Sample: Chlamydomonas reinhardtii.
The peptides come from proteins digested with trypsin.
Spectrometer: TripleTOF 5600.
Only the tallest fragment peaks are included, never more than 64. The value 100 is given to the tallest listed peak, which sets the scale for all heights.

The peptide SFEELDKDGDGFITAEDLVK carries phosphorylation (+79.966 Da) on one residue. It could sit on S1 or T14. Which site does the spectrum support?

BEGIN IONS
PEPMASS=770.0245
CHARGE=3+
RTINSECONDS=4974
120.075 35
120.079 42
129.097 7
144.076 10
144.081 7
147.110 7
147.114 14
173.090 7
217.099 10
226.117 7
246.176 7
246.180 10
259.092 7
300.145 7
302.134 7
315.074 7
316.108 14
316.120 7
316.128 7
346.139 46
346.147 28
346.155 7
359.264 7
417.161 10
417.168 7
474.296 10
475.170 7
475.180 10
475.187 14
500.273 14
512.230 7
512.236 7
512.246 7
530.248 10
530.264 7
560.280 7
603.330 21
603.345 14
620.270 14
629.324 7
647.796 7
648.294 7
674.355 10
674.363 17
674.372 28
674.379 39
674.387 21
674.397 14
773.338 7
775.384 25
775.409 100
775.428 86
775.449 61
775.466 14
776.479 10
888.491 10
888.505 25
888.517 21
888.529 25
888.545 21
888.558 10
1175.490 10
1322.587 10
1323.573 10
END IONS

Site = S1; peptide = S[Phospho]FEELDKDGDGFITAEDLVK. A fit to b2 at 315.074, y7 at 775.428 and y8 at 888.505 is obtained with S1 and not with T14.

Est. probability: 99%
Peak labels:
y7 775.43
b3-H3PO4 346.14
imm F 120.08
y6 674.37
y8 888.51
y5 603.33
y1 147.11
b2-H3PO4 217.10
y2 246.18
internal TAED 417.16
y4 474.30
b4-H3PO4 475.18
b11-H3PO4 1175.49
internal TAE 302.13
b2 315.07
y3 359.26